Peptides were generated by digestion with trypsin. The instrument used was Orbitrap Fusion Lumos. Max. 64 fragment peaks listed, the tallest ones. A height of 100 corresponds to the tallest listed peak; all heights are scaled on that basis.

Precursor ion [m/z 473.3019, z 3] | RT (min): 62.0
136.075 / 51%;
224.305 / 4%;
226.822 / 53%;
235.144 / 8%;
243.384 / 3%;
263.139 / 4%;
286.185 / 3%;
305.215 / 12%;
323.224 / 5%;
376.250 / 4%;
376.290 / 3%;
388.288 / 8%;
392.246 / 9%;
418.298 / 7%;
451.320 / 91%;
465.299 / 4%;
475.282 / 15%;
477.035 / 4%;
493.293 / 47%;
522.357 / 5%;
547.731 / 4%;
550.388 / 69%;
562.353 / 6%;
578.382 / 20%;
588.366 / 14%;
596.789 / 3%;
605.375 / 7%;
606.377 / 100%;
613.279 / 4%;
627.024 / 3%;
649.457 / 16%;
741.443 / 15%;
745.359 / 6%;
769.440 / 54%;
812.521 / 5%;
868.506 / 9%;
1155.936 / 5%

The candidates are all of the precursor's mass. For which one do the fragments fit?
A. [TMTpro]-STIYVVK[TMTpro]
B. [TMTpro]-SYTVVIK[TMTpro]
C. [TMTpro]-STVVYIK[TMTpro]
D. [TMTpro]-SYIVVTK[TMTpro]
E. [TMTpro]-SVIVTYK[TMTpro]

A, that is, [TMTpro]-STIYVVK[TMTpro]. Matched b and y ion counts: 9 for A, 2 for B, 3 for C, 2 for D and 2 for E.

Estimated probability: 99%
What each peak is:
* 136.075 = imm(Y)
* 235.144 = internal-YV-CO
* 263.139 = internal-YV
* 305.215 = cleaved tag
* 392.246 = b1+
* 451.320 = y1+
* 465.299 = a2+
* 475.282 = b2-H2O+
* 493.293 = b2+
* 550.388 = y2+
* 578.382 = a3+
* 588.366 = b3-H2O+
* 606.377 = b3+
* 649.457 = y3+
* 741.443 = a4+
* 769.440 = b4+
* 812.521 = y4+
* 868.506 = b5+